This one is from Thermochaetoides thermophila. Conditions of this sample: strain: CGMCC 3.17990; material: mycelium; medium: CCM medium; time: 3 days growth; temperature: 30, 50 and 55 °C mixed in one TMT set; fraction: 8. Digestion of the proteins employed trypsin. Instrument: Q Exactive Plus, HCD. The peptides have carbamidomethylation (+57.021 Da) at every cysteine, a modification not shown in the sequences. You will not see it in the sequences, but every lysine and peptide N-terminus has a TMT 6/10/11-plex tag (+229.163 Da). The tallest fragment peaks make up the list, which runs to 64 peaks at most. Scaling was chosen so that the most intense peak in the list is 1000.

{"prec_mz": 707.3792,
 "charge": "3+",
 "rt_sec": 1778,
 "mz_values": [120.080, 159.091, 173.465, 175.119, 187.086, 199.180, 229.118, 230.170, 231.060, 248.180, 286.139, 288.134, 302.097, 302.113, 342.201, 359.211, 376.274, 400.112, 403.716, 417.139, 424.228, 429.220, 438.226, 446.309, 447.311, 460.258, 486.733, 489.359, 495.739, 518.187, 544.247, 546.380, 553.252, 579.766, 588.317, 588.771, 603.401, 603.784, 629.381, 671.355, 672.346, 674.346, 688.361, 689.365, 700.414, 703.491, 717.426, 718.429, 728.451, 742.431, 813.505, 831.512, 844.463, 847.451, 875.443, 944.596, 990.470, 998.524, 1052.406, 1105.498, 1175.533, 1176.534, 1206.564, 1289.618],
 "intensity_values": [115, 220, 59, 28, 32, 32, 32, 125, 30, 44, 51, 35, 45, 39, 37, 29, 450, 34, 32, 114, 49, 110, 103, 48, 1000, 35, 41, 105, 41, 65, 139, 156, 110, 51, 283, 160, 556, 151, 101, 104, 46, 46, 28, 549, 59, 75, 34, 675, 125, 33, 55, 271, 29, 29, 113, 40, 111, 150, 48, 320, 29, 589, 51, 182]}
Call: ETQTWDDALLDGVAK
Confidence: secure, 99%
Modifications: only the fixed ones
Calculated mass: 2119.1203 Da
Precursor mass error: -2.1 ppm
Protein: Amino-acid acetyltransferase, mitochondrial (CTHT_0032970, G0S5H4)
Measured neutral mass: 2119.116 Da
Peak assignments: imm(W) (159.091), int LD (229.118), whole tag (230.170), int DD (231.060), int LDG (286.139), int TW (288.134), int DDA (302.097), int WD (302.113), int LLD (342.201), b1 (359.211), y1 (376.274), int WDD (417.139), y2 (447.311), b2 (460.258), int TWDD (518.187), y3 (546.380), b3 (588.317), y4 (603.401), b4-H2O (671.355), b4 (689.365), y5-H2O (700.414), y5 (718.429), y6-H2O (813.505), y6 (831.512), a5 (847.451), b5 (875.443), y7 (944.596), b6 (990.470), b7 (1105.498), b8 (1176.534), b9 (1289.618)